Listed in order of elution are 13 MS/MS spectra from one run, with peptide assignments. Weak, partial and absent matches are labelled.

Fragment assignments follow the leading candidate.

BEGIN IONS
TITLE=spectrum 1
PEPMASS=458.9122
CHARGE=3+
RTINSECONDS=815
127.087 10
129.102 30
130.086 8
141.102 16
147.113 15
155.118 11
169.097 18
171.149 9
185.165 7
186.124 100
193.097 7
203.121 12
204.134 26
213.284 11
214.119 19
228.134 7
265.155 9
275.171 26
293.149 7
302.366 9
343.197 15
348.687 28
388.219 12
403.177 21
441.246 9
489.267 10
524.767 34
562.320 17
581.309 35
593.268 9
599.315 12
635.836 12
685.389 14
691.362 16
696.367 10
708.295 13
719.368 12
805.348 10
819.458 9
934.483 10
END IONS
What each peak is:
147.113	y1 +K
204.134	y2 +G
275.171	y3 +A
562.320	y6 +SSI
691.362	y7 +E
819.458	y8 +K
934.483	y9 +D
524.767	y10++ +N
581.309	y11++ +I
214.119	b2 +NV
441.246	b4 +IN
129.102	y1-H2O
130.086	y1-NH3
186.124	a2
228.134	int IN
Likeliest peptide: NVINDKESSIAGK - 99%
PTMs: none
Molecular formula: C57H99N17O22
Bonds covered: 9 of 12
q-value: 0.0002
Peptide ends: one end was not made by the enzyme

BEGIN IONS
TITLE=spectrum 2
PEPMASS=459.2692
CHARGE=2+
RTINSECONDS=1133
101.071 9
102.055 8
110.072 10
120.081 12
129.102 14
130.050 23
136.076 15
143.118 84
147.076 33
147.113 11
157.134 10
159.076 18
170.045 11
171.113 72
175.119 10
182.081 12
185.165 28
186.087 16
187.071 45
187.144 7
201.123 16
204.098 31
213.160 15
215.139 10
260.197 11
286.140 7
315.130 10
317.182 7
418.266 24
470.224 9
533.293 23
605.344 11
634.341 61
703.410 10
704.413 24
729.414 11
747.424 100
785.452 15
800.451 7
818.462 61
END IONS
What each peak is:
147.113	y1 +K
260.197	y2 +L
418.266	y4 +GT
533.293	y5 +D
634.341	y6 +T
747.424	y7 +L
818.462	y8 +A
171.113	b2 +VA
129.102	y1-H2O
201.123	y4-NH3++
729.414	y7-H2O
800.451	y8-H2O
143.118	a2
159.076	int GT
187.144	int LT-CO
215.139	int LT
Likeliest peptide: VALTDGTLK - 99%
PTMs: none
Molecular formula: C40H72N10O14
Bonds covered: 7 of 8
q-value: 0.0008
Peptide ends: one end was not made by the enzyme

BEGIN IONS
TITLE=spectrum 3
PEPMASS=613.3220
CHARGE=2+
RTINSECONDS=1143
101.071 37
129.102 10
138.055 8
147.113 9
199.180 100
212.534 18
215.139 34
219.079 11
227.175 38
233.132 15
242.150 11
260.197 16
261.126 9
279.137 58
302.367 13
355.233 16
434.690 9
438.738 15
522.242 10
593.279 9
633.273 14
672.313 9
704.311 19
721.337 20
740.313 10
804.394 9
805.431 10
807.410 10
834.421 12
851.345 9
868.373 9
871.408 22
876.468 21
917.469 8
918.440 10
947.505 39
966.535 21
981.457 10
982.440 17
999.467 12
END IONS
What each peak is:
279.137	y2 +M[Oxidation]L
672.313	y6
871.408	y8 +AQ
999.467	y9 +Q
227.175	b2 +LL
355.233	b3 +Q
805.431	b7
876.468	b8 +A
438.738	b8++
947.505	b9 +A
215.139	y2-CH4SO
261.126	y2-H2O
807.410	y8-CH4SO
982.440	y9-NH3
199.180	a2
219.079	int AM[Oxidation]
242.150	int LQ
101.071	Q immonium
Likeliest peptide: LLQAQHNAAM[Oxidation]L - 99%
PTMs: oxidation on M10
Molecular formula: C52H88N16O16S
Bonds covered: 6 of 10
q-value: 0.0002
Peptide ends: one end was not made by the enzyme

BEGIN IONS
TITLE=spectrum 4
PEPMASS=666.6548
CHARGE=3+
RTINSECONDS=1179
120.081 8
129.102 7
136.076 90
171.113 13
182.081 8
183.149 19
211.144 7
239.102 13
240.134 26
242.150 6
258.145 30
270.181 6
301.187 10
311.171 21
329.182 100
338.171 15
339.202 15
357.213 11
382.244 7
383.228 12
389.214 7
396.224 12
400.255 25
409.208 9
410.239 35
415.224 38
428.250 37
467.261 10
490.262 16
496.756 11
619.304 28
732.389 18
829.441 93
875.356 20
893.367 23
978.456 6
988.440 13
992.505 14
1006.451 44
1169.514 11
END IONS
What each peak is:
389.214	y5
490.262	y6 +T
619.304	y7 +E
732.389	y8 +I
829.441	y9 +P
415.224	y9++
992.505	y10 +Y
496.756	y10++
329.182	b3 +KGE[Methyl]
893.367	b8
1006.451	b9 +I
1169.514	b10 +Y
129.102	y1-H2O
258.145	y3-NH3
311.171	b3-H2O
875.356	b8-H2O
988.440	b9-H2O
301.187	a3
978.456	a9
183.149	int PI-CO
211.144	int PI
136.076	Y immonium
Likeliest peptide: KGE[Methyl]EC[Carbamidomethyl]TSSIYPIETGGGAK - 30% / KGEE[Methyl]C[Carbamidomethyl]TSSIYPIETGGGAK - 5% / other - 65%

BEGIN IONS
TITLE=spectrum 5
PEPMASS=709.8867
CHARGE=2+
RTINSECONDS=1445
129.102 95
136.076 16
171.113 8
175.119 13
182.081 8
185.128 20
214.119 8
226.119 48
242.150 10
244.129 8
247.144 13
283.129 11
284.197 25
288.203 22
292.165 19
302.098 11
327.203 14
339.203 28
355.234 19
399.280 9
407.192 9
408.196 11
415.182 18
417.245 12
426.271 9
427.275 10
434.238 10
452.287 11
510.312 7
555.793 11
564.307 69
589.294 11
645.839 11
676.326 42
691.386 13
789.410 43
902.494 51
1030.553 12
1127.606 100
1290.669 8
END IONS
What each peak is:
175.119	y1 +R
288.203	y2 +I
417.245	y3 +E
589.294	y5 +GD
676.326	y6 +S
789.410	y7 +I
902.494	y8 +L
1030.553	y9 +Q
1127.606	y10 +P
564.307	y10++
1290.669	y11 +Y
645.839	y11++
292.165	b2 +KY
555.793	y10-NH3++
226.119	int PQ
242.150	int QL
302.098	int GDE
339.203	int PQL
355.234	int QLI
415.182	int GDEI
452.287	int PQLI
136.076	Y immonium
Likeliest peptide: KYPQLISGDEIR - 99%
PTMs: none
Molecular formula: C63H103N17O20
Bonds covered: 10 of 11
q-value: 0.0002
Peptide ends: one end was not made by the enzyme

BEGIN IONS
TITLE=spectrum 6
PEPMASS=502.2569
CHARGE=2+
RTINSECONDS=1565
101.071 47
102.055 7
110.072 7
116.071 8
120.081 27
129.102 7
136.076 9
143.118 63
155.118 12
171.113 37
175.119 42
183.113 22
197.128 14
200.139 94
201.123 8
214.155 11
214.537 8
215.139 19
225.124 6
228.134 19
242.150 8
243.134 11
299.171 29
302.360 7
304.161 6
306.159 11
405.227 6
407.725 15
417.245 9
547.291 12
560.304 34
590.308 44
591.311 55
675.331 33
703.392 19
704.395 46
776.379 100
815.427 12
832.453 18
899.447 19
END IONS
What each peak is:
175.119	y1 +R
304.161	y2 +E
417.245	y3 +L
560.304	y4 +E[Methyl]
675.331	y5 +D
776.379	y6 +T
228.134	b2 +NL
200.139	a2
102.055	E immonium
Likeliest peptide: NLTDE[Methyl]LER - 90%
PTMs: methylation on E5
Molecular formula: C41H70N12O17
Bonds covered: 6 of 7
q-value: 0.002

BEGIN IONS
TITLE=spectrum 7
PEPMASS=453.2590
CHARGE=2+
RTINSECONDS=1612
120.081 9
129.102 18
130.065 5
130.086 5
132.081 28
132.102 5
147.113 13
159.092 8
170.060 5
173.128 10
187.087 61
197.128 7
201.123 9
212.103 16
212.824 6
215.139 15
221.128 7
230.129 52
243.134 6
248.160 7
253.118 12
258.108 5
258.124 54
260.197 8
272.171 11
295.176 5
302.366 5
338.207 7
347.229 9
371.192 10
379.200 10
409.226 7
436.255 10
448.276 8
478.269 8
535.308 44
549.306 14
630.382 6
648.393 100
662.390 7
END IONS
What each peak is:
147.113	y1 +K
260.197	y2 +L
347.229	y3 +S
448.276	y4 +T
535.308	y5 +S
648.393	y6 +L
258.124	b2 +AW
129.102	y1-H2O
130.086	y1-NH3
630.382	y6-H2O
409.226	y7-NH3++
230.129	a2
173.128	int LS-CO
201.123	int LS
159.092	W immonium
Likeliest peptide: AWLSTSLK - 99%
PTMs: none
Molecular formula: C42H68N10O12
Bonds covered: 6 of 7
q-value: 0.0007
Peptide ends: one end was not made by the enzyme

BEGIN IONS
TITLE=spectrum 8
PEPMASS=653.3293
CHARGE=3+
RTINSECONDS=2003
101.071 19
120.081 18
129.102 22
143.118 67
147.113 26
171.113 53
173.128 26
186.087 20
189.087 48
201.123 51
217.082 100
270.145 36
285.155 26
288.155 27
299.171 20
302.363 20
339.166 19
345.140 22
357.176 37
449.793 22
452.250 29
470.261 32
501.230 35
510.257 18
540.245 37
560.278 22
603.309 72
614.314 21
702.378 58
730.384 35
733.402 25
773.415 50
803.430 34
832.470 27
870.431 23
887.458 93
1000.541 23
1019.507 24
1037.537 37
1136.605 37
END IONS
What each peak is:
147.113	y1 +K
603.309	y5
702.378	y6 +V
773.415	y7 +A
887.458	y8 +N
1000.541	y9 +I
217.082	b2 +SE
501.230	b5 +VNA
614.314	b6 +L
129.102	y1-H2O
870.431	y8-NH3
189.087	a2
288.155	a3
143.118	int AV-CO
171.113	int AV
173.128	int LS-CO
186.087	int NA
201.123	int LS
285.155	int VNA
299.171	int NAL
345.140	int SEQ
101.071	Q immonium
Likeliest peptide: SEVNALSEQINAVNN[Deamidated]NIK - 35% / SEVNALSEQINAVN[Deamidated]NNIK - 25% / SEVNALSEQINAVNNN[Deamidated]IK - 25%

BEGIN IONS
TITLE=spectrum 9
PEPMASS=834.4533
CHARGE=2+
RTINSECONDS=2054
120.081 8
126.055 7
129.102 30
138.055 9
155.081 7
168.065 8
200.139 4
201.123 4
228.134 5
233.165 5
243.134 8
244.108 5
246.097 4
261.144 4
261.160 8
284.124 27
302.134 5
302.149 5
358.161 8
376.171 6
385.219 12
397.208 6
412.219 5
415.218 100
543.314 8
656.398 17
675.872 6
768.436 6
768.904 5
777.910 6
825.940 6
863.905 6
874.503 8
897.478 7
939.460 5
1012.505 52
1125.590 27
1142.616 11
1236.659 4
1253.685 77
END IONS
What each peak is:
261.144	y2 +EL
415.218	y4 +PG
543.314	y5 +K
656.398	y6 +L
385.219	b3 +RLD
768.436	b7
897.478	b8 +E
1012.505	b9 +D
1125.590	b10 +L
1253.685	b11 +K
675.872	b12++ +P
768.904	b14++ +GE
243.134	y2-H2O
397.208	y4-H2O
1236.659	b11-NH3
825.940	parent-NH3++
155.081	int PG
200.139	int IN-CO
228.134	int IN
284.124	int PGE
358.161	int EDL
412.219	int KPGE
Likeliest peptide: RLDINGVEDLKPGEL - 99%
PTMs: none
Molecular formula: C72H122N20O25
Bonds covered: 9 of 14
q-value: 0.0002
Peptide ends: one end was not made by the enzyme

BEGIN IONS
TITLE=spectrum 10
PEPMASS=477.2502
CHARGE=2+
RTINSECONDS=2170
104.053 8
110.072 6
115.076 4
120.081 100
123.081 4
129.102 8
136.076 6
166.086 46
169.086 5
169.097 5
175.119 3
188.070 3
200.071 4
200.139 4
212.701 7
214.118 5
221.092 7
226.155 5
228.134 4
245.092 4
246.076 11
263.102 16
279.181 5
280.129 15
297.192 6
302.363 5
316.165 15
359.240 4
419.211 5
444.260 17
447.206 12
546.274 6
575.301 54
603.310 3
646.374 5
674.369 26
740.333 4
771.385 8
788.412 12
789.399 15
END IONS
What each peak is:
166.086	y1 +F
280.129	y2 +N
226.155	b2 +KP
297.192	b3 +A
444.260	b4 +F
575.301	b5 +M
674.369	b6 +V
788.412	b7 +N
263.102	y2-NH3
279.181	b3-H2O
214.118	b4-NH3++
771.385	b7-NH3
646.374	a6
169.097	int PA
316.165	int PAF
447.206	int PAFM
546.274	int PAFMV
104.053	M immonium
120.081	F immonium
Likeliest peptide: KPAFMVNF - 99%
PTMs: none
Molecular formula: C46H68N10O10S
Bonds covered: 6 of 7
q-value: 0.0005
Peptide ends: one end was not made by the enzyme

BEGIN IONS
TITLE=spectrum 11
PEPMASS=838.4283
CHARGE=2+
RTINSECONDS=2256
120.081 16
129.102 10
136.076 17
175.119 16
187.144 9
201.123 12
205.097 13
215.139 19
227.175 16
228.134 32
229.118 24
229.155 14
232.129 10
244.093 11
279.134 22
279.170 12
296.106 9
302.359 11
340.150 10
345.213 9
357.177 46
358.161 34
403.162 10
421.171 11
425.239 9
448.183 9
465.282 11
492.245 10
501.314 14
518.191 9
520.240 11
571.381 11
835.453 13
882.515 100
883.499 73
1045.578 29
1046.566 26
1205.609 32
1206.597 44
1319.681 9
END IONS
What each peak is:
175.119	y1 +R
501.314	y4 +NVI
883.499	y8
1046.566	y9 +Y
1206.597	y10 +C[Carbamidomethyl]
1319.681	y11 +I
228.134	b2 +LN
357.177	b3 +E
340.150	b3-NH3
403.162	int EIC[Carbamidomethyl]
136.076	Y immonium
Likeliest peptide: LNEIC[Carbamidomethyl]YPGLN[Deamidated]NVIR - 90%
PTMs: carbamidomethylation on C5 and deamidation on N10
Molecular formula: C73H118N20O23S
Bonds covered: 7 of 13
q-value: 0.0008

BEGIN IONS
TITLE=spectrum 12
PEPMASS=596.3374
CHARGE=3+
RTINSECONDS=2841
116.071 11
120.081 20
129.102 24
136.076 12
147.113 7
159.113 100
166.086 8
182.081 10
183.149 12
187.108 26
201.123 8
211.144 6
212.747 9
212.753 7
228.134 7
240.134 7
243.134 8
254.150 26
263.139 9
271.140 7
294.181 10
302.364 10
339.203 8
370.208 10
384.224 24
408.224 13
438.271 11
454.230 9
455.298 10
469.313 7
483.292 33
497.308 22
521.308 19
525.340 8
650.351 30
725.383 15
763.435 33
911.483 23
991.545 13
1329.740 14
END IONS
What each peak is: no assignments
Likeliest peptide: unidentified

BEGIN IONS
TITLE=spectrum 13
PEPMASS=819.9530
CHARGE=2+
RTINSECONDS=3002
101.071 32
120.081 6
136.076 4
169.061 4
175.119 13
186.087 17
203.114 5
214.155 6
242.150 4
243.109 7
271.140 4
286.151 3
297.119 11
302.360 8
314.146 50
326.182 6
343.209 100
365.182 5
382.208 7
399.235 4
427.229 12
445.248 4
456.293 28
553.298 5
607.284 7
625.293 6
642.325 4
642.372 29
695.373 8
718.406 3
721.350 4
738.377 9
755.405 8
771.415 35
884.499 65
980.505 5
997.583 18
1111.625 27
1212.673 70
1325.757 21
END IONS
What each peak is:
175.119	y1 +R
343.209	y3 +PA
456.293	y4 +I
642.372	y5 +W
771.415	y6 +E
884.499	y7 +L
997.583	y8 +I
1111.625	y9 +N
1212.673	y10 +T
1325.757	y11 +I
186.087	b2 +AN
314.146	b3 +Q
427.229	b4 +I
642.325	b6 +TN
755.405	b7 +I
326.182	y3-NH3
718.406	y12-H2O++
169.061	b2-NH3
297.119	b3-NH3
625.293	b6-NH3
738.377	b7-NH3
980.505	b9-NH3
286.151	a3
399.235	a4
214.155	int QI-CO
242.150	int QI
243.109	int NQ
101.071	Q immonium
Likeliest peptide: ANQITNILEWIPAR - 99%
PTMs: none
Molecular formula: C74H119N21O21
Bonds covered: 11 of 13
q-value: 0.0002
Protein match: Inner membrane protein AmpE (JBJ86_03340, A0AAN5PEY7)
Species: Legionella pneumophila
Peptide ends: one end was not made by the enzyme

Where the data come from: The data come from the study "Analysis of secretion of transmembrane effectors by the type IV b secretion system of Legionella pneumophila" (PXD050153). The sample was taken from Legionella pneumophila. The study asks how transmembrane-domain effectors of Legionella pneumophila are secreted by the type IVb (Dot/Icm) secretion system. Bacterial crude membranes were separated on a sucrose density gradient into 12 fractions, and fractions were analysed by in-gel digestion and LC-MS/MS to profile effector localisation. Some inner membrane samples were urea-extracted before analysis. Digestion enzyme: trypsin. Instrument: Q Exactive (fragmentation by HCD).